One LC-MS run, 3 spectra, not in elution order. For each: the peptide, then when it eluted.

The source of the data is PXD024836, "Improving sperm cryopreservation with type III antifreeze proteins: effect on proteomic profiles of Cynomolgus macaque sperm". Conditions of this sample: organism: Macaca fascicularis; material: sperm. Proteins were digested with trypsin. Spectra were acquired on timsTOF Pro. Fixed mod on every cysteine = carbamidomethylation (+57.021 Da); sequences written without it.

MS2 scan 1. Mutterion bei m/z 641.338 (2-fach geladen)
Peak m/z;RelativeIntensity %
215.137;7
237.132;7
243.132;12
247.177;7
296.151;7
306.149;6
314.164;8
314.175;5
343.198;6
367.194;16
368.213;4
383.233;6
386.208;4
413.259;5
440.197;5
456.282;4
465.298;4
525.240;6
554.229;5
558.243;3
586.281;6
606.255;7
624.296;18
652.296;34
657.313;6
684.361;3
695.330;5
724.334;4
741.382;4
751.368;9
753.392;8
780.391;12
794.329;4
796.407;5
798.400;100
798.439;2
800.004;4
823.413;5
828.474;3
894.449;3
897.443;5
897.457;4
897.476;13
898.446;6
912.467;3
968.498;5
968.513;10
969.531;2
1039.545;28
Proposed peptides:
1. ELAAVGGSDVHVK (secure, 99%)
Explained peaks:
* 798.400 = y(8)
* 1039.545 = y(11)
* 367.194 = b(4)-H2O
* 897.476 = y(9)
* 243.132 = b(2)
* 780.391 = y(8)-H2O
* 968.513 = y(10)
* 215.137 = a(2)
* 237.132 = int VH
* 383.233 = y(3)
* 314.175 = b(3)
* 741.382 = y(7)
* 684.361 = y(6)
Elution time: 28.5 minutes

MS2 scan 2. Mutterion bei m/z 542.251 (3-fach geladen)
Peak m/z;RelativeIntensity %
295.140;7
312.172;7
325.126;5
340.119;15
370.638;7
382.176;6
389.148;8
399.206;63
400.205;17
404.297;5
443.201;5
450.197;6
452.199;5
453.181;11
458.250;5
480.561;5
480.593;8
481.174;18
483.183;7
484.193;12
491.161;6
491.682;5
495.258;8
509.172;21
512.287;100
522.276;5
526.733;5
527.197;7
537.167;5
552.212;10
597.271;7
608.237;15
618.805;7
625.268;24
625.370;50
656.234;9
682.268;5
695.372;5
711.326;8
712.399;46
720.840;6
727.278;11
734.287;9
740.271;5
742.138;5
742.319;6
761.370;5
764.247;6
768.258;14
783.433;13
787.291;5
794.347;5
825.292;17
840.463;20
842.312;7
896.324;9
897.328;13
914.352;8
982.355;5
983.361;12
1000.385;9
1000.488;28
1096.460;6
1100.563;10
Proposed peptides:
1. WDSHVCGASLLSHR (secure, 99%)
Explained peaks:
* 512.287 = y(4)
* 399.206 = y(3)
* 625.370 = y(5)
* 712.399 = y(6)
* 1000.488 = y(9)
* 625.268 = b(5)
* 840.463 = y(8)
* 340.119 = int DSH
* 783.433 = y(7)
* 484.193 = int SHVC
* 1000.385 = b(9)
* 389.148 = b(3)
* 495.258 = y(4)-NH3
* 711.326 = y(13)-NH3²⁺
* 312.172 = y(2)
* 597.271 = a(5)
* 842.312 = b(7)
* 618.805 = y(11)²⁺
* 382.176 = y(3)-NH3
* 491.682 = b(9)-H2O²⁺
* 982.355 = b(9)-H2O
* 695.372 = y(6)-NH3
Elution time: 29.5 minutes

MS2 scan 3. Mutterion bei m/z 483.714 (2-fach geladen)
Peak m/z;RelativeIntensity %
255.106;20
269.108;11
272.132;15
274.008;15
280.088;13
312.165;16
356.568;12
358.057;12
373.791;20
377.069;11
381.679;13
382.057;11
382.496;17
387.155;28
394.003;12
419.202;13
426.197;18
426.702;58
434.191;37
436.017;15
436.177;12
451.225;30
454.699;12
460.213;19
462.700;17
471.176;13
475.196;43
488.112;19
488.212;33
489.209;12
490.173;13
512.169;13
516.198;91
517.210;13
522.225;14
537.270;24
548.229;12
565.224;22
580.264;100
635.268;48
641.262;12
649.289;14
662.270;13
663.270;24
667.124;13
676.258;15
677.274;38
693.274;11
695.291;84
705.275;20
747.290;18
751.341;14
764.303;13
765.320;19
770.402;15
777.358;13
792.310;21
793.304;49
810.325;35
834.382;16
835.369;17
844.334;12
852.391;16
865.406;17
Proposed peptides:
1. DRDEFER (probable, 85%)
Explained peaks:
* 580.264 = y(4)
* 516.198 = b(4)
* 695.291 = y(5)
* 635.268 = a(5)
* 475.196 = parent-NH3²⁺
* 677.274 = y(5)-H2O
* 434.191 = y(3)-NH3
* 451.225 = y(3)
* 387.155 = b(3)
* 663.270 = b(5)
* 792.310 = b(6)
* 255.106 = b(2)-NH3
* 426.197 = y(6)²⁺
* 272.132 = b(2)
Elution time: 4.9 minutes